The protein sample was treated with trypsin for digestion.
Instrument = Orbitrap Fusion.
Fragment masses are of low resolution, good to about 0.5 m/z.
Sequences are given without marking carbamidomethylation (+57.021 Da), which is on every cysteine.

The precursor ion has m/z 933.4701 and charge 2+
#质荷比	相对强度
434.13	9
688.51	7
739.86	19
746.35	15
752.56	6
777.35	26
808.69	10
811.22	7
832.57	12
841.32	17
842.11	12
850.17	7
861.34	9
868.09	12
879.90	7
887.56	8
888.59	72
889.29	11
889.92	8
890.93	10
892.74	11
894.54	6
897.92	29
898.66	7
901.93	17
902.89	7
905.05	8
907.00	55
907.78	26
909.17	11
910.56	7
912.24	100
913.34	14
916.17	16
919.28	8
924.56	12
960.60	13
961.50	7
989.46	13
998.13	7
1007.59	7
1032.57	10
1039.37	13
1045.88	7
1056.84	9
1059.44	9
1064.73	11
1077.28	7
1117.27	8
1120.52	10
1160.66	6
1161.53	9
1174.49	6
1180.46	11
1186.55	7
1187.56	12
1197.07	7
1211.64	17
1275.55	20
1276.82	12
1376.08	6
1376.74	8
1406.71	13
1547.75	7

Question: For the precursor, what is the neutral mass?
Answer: 1864.926 Da [(m/z − 1.00728) × 2].

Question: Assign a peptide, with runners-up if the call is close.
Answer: ALGAFMDTVVDALKDGDK
Reliability: very high
Lower-ranked matches: -

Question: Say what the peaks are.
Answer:
y4: 434.13
y7: 746.35
y8: 861.34
y9: 960.60
y10: 1059.44
y11: 1160.66
y12: 1275.55
y13: 1406.71
y14 2+: 777.35
y16 2+: 841.32
y17 2+: 897.92
b11: 1120.52
b15: 1547.75
b7-H2O: 688.51
b9-H2O: 888.59
b12-NH3: 1174.49
p-H2O 2+: 924.56
y9 iso1: 961.50

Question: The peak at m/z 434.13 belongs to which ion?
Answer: m/z 434.13, ion y4, the last 4 residues (DGDK), charge 1+.

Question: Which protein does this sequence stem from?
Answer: HU family DNA-binding protein (B2M23_07500, A0AAC9W269), residues 24 to 41.

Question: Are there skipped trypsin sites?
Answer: Cleavage was missed after K14, for a total of 1.

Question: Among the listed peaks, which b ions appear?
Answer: b11 and b15.